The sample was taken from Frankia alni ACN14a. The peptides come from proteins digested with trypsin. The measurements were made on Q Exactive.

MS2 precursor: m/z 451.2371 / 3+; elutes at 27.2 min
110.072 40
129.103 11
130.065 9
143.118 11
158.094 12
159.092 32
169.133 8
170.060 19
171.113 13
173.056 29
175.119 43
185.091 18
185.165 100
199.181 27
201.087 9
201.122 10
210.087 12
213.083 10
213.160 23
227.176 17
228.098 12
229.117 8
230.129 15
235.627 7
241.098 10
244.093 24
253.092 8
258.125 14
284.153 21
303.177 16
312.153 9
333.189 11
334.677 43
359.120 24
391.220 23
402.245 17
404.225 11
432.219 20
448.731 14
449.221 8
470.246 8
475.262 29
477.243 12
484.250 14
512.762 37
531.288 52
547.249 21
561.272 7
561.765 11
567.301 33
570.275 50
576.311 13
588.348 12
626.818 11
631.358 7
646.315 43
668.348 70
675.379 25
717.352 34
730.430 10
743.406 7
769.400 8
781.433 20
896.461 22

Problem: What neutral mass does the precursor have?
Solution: With 1.00728 as the proton mass, (m/z − 1.00728) × 3 = 1350.689 Da.

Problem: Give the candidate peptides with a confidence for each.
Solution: VLDGADLHEQVR
Confidence: very high

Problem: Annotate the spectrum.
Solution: 185.165 [a2]; 668.348 [y5]; 531.288 [y4]; 570.275 [y10++]; 334.677 [y5++]; 175.119 [y1]; 110.072 [immonium H]; 512.762 [y9++]; 173.056 [internal DG]; 359.120 [internal DGAD]; 244.093 [internal DGA]; 391.220 [y6++]; 213.160 [b2]; 896.461 [y7]; 781.433 [y6]; 402.245 [y3]; 448.731 [y7++]; 484.250 [y8++]; 158.094 [y1-NH3]; 561.765 [y10-NH3++]; 626.818 [y11++]; 201.122 [internal LD-CO]; 229.117 [internal LD]; 561.272 [y10-H2O++]
Probable second peptide in the scan: WAVDEGAR, 2+, precursor 452.22. Ions: 258.125 [b2]; 303.177 [y3]; 432.219 [y4]; 547.249 [y5]; 646.315 [y6]; 717.352 [y7]